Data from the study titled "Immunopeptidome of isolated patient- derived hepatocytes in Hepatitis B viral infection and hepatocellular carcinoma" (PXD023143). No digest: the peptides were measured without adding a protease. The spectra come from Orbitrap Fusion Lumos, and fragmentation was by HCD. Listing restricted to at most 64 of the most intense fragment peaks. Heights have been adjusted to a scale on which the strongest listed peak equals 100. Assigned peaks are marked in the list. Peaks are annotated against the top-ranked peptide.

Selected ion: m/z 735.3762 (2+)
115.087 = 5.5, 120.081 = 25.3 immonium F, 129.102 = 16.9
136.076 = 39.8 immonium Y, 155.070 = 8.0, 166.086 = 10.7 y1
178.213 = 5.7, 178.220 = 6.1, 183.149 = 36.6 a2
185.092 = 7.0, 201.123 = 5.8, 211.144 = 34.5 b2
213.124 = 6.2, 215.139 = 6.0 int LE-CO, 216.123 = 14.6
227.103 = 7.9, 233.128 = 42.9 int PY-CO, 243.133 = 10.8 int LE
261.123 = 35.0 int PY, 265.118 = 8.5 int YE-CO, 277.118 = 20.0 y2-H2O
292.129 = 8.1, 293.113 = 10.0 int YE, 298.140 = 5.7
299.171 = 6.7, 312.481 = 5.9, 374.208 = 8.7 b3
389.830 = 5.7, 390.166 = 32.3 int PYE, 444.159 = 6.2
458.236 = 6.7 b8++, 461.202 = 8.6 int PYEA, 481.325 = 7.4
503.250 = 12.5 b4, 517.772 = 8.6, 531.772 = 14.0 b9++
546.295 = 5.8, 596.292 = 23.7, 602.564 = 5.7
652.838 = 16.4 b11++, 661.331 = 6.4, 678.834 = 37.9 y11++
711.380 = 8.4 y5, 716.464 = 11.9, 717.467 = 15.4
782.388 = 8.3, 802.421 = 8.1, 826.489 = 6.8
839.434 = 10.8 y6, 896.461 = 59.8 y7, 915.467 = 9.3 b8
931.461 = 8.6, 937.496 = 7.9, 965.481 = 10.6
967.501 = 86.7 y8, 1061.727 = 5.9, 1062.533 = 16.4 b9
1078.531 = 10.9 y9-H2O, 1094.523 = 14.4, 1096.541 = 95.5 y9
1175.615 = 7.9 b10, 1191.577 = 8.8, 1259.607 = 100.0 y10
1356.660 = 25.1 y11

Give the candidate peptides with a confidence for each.
LPYEAGQRFLEF
Est. probability: 99%
Alternatives: none found